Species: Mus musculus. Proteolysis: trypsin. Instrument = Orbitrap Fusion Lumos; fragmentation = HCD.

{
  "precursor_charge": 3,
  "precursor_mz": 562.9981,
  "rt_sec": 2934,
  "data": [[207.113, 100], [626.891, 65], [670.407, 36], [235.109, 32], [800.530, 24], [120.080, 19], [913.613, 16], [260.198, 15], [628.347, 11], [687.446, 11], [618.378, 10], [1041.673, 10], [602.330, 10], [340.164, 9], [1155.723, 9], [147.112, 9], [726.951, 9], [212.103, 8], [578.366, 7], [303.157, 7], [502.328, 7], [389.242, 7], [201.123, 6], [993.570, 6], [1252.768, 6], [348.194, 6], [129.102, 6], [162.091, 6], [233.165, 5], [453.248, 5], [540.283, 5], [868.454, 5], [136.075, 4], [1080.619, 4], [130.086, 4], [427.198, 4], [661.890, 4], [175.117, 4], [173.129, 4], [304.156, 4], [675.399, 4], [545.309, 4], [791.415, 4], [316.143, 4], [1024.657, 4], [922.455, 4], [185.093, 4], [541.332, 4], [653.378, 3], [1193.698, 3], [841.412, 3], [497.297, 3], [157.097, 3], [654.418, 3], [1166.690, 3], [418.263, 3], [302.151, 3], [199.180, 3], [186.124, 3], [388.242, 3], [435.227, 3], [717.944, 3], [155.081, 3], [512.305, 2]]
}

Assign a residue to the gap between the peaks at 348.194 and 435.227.
For a gap of 87.033, the match is serine (S), with residue mass 87.032.

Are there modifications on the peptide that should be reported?
Yes, list carbamidomethylation on K10.

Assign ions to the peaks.
147.11 y_1 +K; 260.20 y_2 +I; 389.24 y_3 +E; 502.33 y_4 +L; 687.45 y_5 +K(+57.02); 800.53 y_6 +L; 913.61 y_7 +I; 1041.67 y_8 +Q; 1155.72 y_9 +N; 578.37 y_9^2; 1252.77 y_10 +P; 626.89 y_10^2; 670.41 y_11^2 +S; 726.95 y_12^2 +L; 235.11 b_2 +SF; 348.19 b_3 +L; 435.23 b_4 +S; 129.10 y_1-H2O; 130.09 y_1-NH3; 1024.66 y_8-NH3; 618.38 y_10-NH3^2; 661.89 y_11-NH3^2; 717.94 y_12-H2O^2; 207.11 a_2; 157.10 SP-CO internal; 173.13 LS-CO internal; 185.09 SP internal; 201.12 LS internal; 212.10 PN internal; 340.16 PNQ internal; 427.20 SPNQ internal; 453.25 PNQI internal; 120.08 imm F

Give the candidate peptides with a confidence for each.
SFLSPNQILK(+57.02)LEIK
Probability: 90%

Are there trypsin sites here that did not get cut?
There are none.

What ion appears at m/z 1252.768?
m/z 1252.768 corresponds to y_10, i.e. the last 10 residues (PNQILKLEIK), charge 1+.

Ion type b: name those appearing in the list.
b2, b3 and b4.